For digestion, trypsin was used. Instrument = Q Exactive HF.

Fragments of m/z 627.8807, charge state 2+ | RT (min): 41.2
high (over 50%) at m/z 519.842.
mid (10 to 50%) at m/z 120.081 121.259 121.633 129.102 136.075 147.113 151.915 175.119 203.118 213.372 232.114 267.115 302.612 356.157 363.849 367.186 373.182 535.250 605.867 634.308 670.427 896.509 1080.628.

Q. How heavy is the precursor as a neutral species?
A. It is 1253.747 Da, since (m/z − 1.00728) × 2 gives that value.

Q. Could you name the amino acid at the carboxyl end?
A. R (arginine).

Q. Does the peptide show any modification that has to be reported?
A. No, nothing to report.

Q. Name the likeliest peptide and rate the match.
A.
1. TDRVLPTLIAR (confidence 0.99)

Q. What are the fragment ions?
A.
y(1)	175.12
b(3)-NH3	356.16
b(3)	373.18
y(9)++	519.84
y(6)	670.43
b(8)	896.51
b(10)	1080.63